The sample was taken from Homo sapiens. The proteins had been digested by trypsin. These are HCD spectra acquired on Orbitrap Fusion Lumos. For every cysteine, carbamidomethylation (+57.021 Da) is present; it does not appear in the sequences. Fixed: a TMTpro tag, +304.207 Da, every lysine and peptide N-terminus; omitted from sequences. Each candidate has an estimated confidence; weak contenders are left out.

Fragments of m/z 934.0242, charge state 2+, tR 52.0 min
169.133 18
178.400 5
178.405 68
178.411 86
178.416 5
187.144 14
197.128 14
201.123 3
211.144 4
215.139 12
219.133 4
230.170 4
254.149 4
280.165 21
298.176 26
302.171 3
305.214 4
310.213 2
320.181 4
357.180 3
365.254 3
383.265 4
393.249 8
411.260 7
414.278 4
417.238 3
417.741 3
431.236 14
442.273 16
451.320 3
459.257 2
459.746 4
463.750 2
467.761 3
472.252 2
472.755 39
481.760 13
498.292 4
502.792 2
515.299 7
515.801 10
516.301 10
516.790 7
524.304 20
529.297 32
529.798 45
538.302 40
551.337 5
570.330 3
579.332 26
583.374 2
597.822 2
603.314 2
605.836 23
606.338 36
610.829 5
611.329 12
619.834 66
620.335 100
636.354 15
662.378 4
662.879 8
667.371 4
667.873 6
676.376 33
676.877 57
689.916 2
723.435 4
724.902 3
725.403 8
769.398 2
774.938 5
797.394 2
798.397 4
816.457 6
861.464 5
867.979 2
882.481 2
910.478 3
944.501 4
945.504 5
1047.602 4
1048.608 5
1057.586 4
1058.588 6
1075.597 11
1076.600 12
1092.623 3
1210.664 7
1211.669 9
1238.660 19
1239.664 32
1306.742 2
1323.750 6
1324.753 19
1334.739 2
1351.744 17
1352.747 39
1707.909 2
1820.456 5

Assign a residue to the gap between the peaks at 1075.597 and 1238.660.
A difference of 163.063 is observed; it matches tyrosine (Y), residue mass 163.063.

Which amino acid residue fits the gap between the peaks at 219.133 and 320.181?
Observed difference: 101.048. Matching residue: threonine (T). Residue mass: 101.048.

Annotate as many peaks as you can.
201.123 y2-H2O, 219.133 y2, 280.165 PVT-H2O internal, 298.176 PVT internal, 302.171 y3-H2O, 305.214 tag ion, 310.213 LPV internal, 320.181 y3, 411.260 LPVT internal, 414.278 a1, 442.273 b1, 498.292 y5-H2O, 516.301 y5, 529.297 b7-H2O++, 538.302 b7++, 551.337 a2, 579.332 b2, 603.314 PQTLY internal, 610.829 b8-H2O++, 619.834 b8++, 620.335 b8++ M+1, 636.354 b3, 667.371 b9-H2O++, 667.873 b9-H2O++ M+1, 676.376 b9++, 724.902 b10++, 861.464 b5, 944.501 b6-H2O, 1047.602 a7, 1048.608 a7 M+1, 1057.586 b7-H2O, 1075.597 b7, 1076.600 b7 M+1, 1210.664 a8, 1211.669 a8 M+1, 1238.660 b8, 1323.750 a9, 1351.744 b9

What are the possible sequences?
HHGPQTLYLPVTLS - firm

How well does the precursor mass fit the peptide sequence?
A theoretical m/z of 934.0235 puts the error at +0.8 ppm.